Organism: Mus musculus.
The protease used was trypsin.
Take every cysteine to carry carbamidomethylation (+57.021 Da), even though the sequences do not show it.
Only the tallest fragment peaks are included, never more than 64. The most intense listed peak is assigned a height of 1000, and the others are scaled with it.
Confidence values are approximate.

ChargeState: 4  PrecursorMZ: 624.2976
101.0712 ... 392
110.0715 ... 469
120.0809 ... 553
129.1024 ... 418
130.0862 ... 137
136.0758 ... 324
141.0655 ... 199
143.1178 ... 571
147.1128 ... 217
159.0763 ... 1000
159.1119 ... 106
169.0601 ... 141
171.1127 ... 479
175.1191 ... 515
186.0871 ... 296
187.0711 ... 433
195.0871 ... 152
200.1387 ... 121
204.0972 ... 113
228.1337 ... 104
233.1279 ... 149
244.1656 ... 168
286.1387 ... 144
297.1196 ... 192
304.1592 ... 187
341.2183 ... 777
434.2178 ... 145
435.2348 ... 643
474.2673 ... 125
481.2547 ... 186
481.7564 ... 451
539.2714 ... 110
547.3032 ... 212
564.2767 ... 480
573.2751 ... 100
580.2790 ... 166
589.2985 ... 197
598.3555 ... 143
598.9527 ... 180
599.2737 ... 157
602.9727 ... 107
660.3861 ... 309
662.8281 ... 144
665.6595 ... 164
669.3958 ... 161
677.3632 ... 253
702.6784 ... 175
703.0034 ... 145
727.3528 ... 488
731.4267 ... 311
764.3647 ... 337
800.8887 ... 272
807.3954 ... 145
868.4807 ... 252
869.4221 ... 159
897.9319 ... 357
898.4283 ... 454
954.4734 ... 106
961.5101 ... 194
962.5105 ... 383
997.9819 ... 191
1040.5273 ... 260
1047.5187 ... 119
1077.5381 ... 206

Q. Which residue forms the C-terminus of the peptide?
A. That is arginine (R).

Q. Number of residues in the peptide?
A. The peptide has 22 residues.

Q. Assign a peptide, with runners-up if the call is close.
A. DAQGQSIGHFEFHGDHALLCVR
Confidence in the match: near certain

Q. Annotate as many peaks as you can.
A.
* 101.0712 = Q immonium
* 110.0715 = H immonium
* 120.0809 = F immonium
* 143.1178 = int(IG-CO)
* 159.0763 = a2
* 169.0601 = b2-H2O
* 171.1127 = int(IG)
* 175.1191 = y1
* 186.0871 = int(QG)
* 187.0711 = b2
* 195.0871 = int(GH)
* 297.1196 = b3-H2O
* 434.2178 = y3
* 547.3032 = y4
* 589.2985 = y10 2+
* 598.9527 = y15 3+
* 660.3861 = y5
* 662.8281 = y11 2+
* 665.6595 = y17 3+
* 727.3528 = y12 2+
* 731.4267 = y6
* 800.8887 = y13 2+
* 868.4807 = y7
* 869.4221 = y14 2+
* 897.9319 = y15 2+
* 898.4283 = y15 2+ isotope
* 954.4734 = y16 2+
* 997.9819 = y17 2+
* 1040.5273 = y9

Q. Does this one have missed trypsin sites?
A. No site was missed.

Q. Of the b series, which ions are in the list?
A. b2.

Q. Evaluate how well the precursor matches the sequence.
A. Computed m/z 624.2975, giving +0.2 ppm error.